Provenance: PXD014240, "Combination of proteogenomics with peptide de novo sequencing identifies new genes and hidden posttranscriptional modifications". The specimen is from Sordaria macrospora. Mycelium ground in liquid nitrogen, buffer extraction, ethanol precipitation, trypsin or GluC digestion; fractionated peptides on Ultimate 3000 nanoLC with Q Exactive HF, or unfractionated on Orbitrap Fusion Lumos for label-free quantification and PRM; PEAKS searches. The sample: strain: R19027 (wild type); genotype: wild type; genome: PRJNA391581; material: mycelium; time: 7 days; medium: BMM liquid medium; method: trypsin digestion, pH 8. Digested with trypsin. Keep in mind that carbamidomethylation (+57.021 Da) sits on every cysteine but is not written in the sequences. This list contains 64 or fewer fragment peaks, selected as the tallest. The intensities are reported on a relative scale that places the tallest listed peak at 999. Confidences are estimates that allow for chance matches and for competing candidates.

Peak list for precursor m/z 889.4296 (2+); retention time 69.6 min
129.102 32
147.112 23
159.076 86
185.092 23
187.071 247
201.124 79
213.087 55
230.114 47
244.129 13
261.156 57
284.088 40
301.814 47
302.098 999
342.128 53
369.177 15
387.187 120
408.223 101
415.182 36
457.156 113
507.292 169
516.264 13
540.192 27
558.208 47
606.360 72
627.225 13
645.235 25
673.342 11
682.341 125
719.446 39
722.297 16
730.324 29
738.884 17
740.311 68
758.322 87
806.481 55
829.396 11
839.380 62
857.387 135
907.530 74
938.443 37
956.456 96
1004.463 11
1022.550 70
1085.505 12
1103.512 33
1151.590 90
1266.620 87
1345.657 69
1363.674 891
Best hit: DADIPDEDTSLVVFNK, very strong
Molecular formula: C77H120N18O30
Monoisotopic mass: 1776.8418 Da
Bonds covered: 14 of 15
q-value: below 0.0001
Protein match: Heat shock protein Hsp88 (SMACR_01721, A0A8S8ZYJ1)
Neutral mass: 1776.845 Da
Residues whose order the peaks leave open: D1-A2
Annotation: b3 at 302.098, y12 at 1363.674, b2 at 187.071, y4 at 507.292, y12²⁺ at 682.341, a4 at 387.187, internal PDED at 457.156, y3 at 408.223, y10 at 1151.590, y11 at 1266.620, a2 at 159.076, internal SL at 201.124, y8 at 907.530, y5 at 606.360, y9 at 1022.550, y12-H2O at 1345.657, y2 at 261.156, y7 at 806.481, internal PD at 213.087, internal PDE at 342.128, b3-H2O at 284.088, y6 at 719.446, b4 at 415.182, y1-H2O at 129.102, internal PDEDTS at 645.235, internal PD-CO at 185.092, y1 at 147.112, y13²⁺ at 738.884, y2-NH3 at 244.129